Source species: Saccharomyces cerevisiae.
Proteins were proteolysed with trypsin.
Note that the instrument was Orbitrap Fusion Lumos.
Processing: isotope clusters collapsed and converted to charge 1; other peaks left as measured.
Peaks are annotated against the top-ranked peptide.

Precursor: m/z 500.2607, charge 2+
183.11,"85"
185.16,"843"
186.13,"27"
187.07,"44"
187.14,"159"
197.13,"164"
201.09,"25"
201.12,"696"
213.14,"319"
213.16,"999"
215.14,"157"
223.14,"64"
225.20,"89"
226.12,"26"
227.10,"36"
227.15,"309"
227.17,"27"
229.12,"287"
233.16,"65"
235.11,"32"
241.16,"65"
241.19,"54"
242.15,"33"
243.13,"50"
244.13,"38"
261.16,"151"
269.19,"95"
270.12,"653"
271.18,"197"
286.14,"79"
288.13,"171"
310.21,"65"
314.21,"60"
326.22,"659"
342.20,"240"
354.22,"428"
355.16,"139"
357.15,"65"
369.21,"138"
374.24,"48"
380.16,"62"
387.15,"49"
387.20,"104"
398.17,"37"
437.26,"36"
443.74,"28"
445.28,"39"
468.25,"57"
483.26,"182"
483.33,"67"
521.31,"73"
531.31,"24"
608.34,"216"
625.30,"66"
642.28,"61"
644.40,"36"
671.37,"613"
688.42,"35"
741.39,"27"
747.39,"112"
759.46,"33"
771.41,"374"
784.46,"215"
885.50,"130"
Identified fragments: a2 201.12 | y6 771.41 | b2 229.12 | y5 608.34 | y2 261.16 | y4 521.31 | y3 374.24 | y2-NH3 244.13
Best hit: DLYSFLNK, probability 99%
Modified residues: none
Calculated monoisotopic mass: 998.5073 Da
Precursor mass error: -0.4 ppm
Share of listed intensity explained: 18%
Backbone bonds with an ion: 5 of 7
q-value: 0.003
Protein: RHO GTPase-activating protein RGD1 (RGD1, P38339)
Residues: 295-302
Residues whose order the peaks leave open: D1-L2, N7-K8